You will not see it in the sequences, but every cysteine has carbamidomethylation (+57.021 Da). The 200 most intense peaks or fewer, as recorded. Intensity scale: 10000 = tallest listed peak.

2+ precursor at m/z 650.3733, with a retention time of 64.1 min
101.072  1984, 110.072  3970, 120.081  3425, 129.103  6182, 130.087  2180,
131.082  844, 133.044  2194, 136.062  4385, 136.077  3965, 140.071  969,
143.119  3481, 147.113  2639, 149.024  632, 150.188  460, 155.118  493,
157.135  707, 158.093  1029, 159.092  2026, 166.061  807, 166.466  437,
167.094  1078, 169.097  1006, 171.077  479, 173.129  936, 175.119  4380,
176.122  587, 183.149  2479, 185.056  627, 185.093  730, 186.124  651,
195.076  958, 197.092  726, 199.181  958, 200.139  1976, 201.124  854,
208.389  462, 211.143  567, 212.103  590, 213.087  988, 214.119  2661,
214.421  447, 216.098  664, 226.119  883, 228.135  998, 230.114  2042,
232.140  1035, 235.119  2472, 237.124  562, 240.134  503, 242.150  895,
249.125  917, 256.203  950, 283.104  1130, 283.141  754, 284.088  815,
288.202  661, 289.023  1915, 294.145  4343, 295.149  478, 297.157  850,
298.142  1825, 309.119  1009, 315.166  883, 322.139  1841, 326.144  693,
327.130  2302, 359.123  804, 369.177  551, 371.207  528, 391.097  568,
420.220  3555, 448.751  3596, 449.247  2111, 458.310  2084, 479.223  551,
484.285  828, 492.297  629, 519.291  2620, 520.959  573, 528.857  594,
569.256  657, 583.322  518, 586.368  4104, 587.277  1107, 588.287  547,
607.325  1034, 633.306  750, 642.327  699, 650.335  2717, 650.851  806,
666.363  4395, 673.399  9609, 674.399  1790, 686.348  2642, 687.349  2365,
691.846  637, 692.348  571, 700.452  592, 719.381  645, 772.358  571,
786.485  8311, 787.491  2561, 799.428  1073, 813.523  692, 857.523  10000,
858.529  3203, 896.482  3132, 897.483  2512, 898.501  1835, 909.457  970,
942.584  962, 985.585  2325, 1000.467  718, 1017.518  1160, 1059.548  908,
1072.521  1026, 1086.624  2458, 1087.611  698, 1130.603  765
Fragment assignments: 101.072 immonium Q | 158.093 y1-17 | 175.119 y1 | 176.122 y1+i | 186.124 a2 | 197.092 b2-17 | 214.119 b2 | 216.098 int. SGA | 242.150 int. AGI | 288.202 y2 | 297.157 b3-18 | 298.142 b3-17 | 315.166 b3 | 458.310 y4 | 484.285 y10-18^2 | 586.368 y6 | 673.399 y7 | 674.399 y7+i | 786.485 y8 | 787.491 y8+i | 857.523 y9 | 858.529 y9+i | 985.585 y10 | 1086.624 y11
Hits: {"VNTQALSGAGILR": "very high, 99%"}
Molecular formula: C55H98N18O18 | Monoisotopic mass: 1298.7306 Da | Precursor mass error: +1.1 ppm | Cleavages seen: 9 of 12 | Observed mass: 1298.732 Da

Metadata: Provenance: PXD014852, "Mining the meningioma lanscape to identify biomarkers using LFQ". The sample comes from Homo sapiens. Recorded for this sample: material: brain tumor tissue; clinical group: meningioma. The digesting enzyme was trypsin. Acquisition: HCD on Q Exactive.